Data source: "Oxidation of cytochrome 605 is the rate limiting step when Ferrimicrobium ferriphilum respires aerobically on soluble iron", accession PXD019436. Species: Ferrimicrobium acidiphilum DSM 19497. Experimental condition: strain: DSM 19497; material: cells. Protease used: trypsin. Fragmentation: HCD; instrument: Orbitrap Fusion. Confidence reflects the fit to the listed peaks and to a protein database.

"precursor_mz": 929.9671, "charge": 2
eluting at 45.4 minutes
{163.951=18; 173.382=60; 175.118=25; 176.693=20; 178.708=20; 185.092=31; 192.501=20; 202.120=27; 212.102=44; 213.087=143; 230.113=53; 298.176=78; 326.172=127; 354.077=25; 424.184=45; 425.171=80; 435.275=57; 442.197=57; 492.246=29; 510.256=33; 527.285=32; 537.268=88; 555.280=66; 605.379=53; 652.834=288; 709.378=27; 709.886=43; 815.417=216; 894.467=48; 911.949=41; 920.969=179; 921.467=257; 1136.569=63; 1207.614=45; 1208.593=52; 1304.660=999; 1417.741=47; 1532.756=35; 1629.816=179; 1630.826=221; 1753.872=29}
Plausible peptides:
  QTPDIPAGC[Carbamidomethyl]QWGIFLR: very high, 99%
Modifications: carbamidomethylation on C9; Chemical formula: C84H127N23O23S; Calculated mass: 1857.9196 Da; Mass error: +0.0 ppm; Explained intensity: 87%; Source protein: maltose alpha-D-glucosyltransferase (treS, A0A0D8FYM6); Residues whose order the peaks leave open: Q1-T2, G8-W11, G12-I13, F14-L15
Peak labels:
175.118: y1
435.275: y3
605.379: y5
1136.569: y9
1207.614: y10
1304.660: y11
652.834: y11^2
1417.741: y12
709.378: y12^2
1532.756: y13
1629.816: y14
815.417: y14^2
230.113: b2
442.197: b4
555.280: b5
212.102: b2-H2O
213.087: b2-NH3
424.184: b4-H2O
425.171: b4-NH3
537.268: b5-H2O
202.120: a2
527.285: a5
920.969: parent-H2O^2
921.467: parent-NH3^2
326.172: internal PDI
709.886: y12^2 iso1
1630.826: y14 iso1